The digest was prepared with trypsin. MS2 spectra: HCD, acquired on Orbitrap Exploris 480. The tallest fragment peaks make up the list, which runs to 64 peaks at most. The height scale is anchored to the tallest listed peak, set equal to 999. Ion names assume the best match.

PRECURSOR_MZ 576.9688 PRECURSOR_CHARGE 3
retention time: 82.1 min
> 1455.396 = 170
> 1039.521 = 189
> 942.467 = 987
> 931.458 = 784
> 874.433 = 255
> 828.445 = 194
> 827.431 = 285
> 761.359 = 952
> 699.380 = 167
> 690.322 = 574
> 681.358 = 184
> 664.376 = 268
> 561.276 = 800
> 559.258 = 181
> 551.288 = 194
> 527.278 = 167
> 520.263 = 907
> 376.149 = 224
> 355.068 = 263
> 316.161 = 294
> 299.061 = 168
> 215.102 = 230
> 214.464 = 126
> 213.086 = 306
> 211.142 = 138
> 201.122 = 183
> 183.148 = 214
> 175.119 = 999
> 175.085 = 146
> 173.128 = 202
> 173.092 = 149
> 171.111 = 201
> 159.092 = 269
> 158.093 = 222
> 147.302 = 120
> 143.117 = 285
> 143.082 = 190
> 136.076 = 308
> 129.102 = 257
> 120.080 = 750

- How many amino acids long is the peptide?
  Residue count: 16.

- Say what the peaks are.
  143.117	int(GL-CO)
158.093	y1-NH3
159.092	immonium W
171.111	int(GL)
173.092	int(AT)
173.128	int(TV-CO)
175.119	y1
201.122	int(TV)
215.102	b2
527.278	b5
561.276	y4
681.358	b7-H2O
690.322	y5
699.380	b7
761.359	y6
874.433	y7
931.458	y8

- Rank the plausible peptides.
  1. VDAQLATVGLAEWAER | 0.99

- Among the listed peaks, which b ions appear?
  b2, b5 and b7.

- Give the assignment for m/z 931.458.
  The peak at m/z 931.458 belongs to y8, i.e. the last 8 residues (GLAEWAER), charge 1+.

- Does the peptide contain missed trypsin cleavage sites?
  Missed sites: 0.

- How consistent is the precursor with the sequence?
  Compared with the calculated m/z (576.9687), the error amounts to +0.2 ppm.